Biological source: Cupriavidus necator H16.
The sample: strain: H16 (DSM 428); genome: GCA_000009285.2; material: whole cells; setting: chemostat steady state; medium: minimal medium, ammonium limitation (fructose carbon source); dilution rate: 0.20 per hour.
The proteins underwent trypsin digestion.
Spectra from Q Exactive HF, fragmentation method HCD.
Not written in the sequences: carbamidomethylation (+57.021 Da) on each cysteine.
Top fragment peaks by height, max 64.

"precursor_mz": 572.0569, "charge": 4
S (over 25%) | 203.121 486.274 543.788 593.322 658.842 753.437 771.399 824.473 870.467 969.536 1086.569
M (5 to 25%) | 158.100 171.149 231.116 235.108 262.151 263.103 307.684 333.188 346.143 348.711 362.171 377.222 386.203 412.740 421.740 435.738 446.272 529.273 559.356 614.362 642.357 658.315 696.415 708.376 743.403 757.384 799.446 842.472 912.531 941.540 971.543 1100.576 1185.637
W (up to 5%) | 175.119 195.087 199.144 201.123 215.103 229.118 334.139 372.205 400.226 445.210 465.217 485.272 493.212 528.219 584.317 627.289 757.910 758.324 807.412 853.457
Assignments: b7+ (771.399); b8+ (870.467); y11++ (593.322); y12++ (658.842); y10++ (543.788); y7+ (753.437); int VM-CO (203.121); y8+ (824.473); y10+ (1086.569); b9+ (969.536); y9++ (486.274); y4+ (446.272); y5+ (559.356); int VM (231.116); y9+ (971.543); b6+ (642.357); y13++ (708.376); y6+ (696.415); y8++ (412.740); int MVD (346.143); y3+ (333.188); a8+ (842.472); y7++ (377.222); b5+ (529.273); y6++ (348.711); y11+ (1185.637); b8++ (435.738); b7++ (386.203); a9+ (941.540); int VV-CO (171.149); a7+ (743.403); a6+ (614.362); b10+ (1100.576); int DF-CO (235.108); int VDF (362.171); y2+ (262.151); int DF (263.103); int VV (199.144); y1+ (175.119); int VD (215.103); int DFA (334.139); int MVDF (493.212); b2+ (229.118); y14++ (757.910); int GH (195.087); a2+ (201.123); b9++ (485.272); y11-H2O++ (584.317); int VMVD (445.210)
Suggested sequence: LDRGSIEVVMVDFAGHILASR 0.99
Mass error: -0.6 ppm | Bond coverage: 17 of 20